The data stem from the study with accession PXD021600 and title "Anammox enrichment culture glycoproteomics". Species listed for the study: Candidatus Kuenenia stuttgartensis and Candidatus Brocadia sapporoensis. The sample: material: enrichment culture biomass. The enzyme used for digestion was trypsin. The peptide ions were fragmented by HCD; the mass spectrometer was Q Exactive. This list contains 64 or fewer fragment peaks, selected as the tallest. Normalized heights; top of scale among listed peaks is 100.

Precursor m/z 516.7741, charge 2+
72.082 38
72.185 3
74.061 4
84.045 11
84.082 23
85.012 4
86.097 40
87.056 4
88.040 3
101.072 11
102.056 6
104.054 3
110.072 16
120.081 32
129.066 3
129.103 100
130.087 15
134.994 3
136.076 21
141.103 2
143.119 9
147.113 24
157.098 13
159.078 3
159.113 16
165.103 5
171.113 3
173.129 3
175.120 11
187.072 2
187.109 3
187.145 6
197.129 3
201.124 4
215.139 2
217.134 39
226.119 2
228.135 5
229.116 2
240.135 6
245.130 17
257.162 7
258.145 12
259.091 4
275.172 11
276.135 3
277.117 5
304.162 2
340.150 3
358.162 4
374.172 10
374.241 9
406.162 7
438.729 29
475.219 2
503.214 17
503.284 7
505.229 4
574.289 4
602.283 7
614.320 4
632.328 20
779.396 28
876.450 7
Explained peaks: immonium V (72.082) | immonium E-H2O (84.045) | immonium K-NH3 (84.082) | immonium Q (101.072) | immonium E (102.056) | immonium F (120.081) | a2 (129.103) | y1-NH3 (130.087) | y1 (147.113) | b2 (157.098) | VP internal (197.129) | PF-CO internal (217.134) | VQ internal (228.135) | PF internal (245.130) | y2-H2O (257.162) | y2-NH3 (258.145) | y2 (275.172) | FE internal (277.117) | EEV-H2O internal (340.150) | EEV internal (358.162) | PFE internal (374.172) | y3 (374.241) | FEE internal (406.162) | y7²⁺ (438.729) | PFEE internal (503.214) | y4 (503.284) | FEEV internal (505.229) | PFEEV internal (602.283) | y5-H2O (614.320) | y5 (632.328) | y6 (779.396) | y7 (876.450)
Ranked matches:
#1 GVPFEEVQK, high
Calculated mass: 1031.5288 Da; Mass error: +4.7 ppm; Intensity explained: 73%; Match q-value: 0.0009; Measured neutral mass: 1031.534 Da; Residues whose order the peaks leave open: G1-V2